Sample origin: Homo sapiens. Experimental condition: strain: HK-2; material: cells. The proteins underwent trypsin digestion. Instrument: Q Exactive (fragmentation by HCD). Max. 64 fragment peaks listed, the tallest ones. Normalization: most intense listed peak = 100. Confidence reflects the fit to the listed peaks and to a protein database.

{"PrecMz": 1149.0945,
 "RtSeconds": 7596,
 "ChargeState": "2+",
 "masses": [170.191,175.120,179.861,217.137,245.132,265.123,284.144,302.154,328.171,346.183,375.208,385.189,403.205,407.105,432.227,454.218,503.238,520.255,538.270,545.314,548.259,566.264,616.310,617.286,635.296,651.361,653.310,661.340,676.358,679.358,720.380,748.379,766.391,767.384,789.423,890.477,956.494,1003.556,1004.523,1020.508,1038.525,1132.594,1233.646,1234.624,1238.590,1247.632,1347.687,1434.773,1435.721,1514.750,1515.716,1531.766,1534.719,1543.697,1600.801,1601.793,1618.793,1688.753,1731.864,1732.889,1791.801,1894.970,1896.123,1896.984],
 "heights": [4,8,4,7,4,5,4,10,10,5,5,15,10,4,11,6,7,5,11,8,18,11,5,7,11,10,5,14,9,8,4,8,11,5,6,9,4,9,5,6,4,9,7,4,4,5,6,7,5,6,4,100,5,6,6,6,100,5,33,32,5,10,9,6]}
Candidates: {"GPFTYISPSNTELTLMIQER": "99%"}
Molecular formula: C102H161N25O33S
Theoretical neutral mass: 2296.1409 Da
Error: +14.6 ppm
Share of listed intensity explained: 71%
Cleavages seen: 15 of 19
Organism: Homo sapiens
Neutral mass: 2296.174 Da
Marked peaks:
175.120,y1+
217.137,internal-LM-CO
245.132,internal-LM
284.144,b3-H2O+
302.154,b3+
328.171,internal-TLM-H2O
346.183,internal-TLM
385.189,b4-H2O+
403.205,b4+
432.227,y3+
538.270,a5+
545.314,y4+
548.259,b5-H2O+
566.264,b5+
661.340,b6-H2O+
676.358,y5+
679.358,b6+
748.379,b7-H2O+
766.391,b7+
789.423,y6+
890.477,y7+
1003.556,y8+
1132.594,y9+
1233.646,y10+
1347.687,y11+
1514.750,y13-NH3+
1531.766,y13+
1600.801,y14-H2O+
1601.793,y14-NH3+
1618.793,y14+
1731.864,y15+
1894.970,y16+